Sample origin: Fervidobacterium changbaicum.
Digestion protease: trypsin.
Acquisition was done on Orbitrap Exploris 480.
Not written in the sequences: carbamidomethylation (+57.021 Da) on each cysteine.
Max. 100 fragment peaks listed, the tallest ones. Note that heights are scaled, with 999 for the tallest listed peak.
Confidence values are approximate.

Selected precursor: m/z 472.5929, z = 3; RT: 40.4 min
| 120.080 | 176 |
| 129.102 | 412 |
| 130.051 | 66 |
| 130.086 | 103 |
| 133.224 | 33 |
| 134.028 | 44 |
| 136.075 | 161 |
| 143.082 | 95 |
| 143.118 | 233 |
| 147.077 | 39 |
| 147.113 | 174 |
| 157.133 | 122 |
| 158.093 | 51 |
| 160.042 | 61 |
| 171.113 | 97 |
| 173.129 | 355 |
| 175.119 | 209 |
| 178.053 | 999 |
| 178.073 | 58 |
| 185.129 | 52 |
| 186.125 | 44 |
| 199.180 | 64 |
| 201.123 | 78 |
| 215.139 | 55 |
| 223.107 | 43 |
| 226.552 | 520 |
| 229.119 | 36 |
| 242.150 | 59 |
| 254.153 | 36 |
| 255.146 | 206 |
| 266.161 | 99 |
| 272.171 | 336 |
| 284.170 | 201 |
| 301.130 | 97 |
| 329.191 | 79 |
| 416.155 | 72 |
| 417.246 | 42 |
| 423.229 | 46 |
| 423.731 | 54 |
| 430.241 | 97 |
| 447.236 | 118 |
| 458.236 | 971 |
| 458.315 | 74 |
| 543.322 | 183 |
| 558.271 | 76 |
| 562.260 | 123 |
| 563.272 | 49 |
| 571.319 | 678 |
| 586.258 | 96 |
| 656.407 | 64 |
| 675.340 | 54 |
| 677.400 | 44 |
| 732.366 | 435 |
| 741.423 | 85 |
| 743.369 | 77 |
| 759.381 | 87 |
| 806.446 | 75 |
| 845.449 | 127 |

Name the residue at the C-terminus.
It is lysine (K).

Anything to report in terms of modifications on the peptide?
No, there is none to report.

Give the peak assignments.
[(147.11, "y1"), (284.17, "y2"), (447.24, "y3"), (562.26, "y4"), (675.34, "y5"), (732.37, "y6"), (845.45, "y7"), (423.23, "y7^2"), (329.19, "b3"), (458.24, "b4"), (571.32, "b5"), (741.42, "b7"), (129.10, "y1-H2O"), (130.09, "y1-NH3"), (266.16, "y2-H2O"), (430.24, "a4"), (543.32, "a5"), (416.16, "int. DYH"), (136.08, "immonium Y")]

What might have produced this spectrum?
RTAEILGLDYHK 99%

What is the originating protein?
Acetate kinase (ackA, A0ABX5QPL8), residues 189 to 200.

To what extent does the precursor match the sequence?
Theoretical m/z = 472.5929, thus error = 0.0 ppm.

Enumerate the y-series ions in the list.
y1, y2, y3, y4, y5, y6 and y7.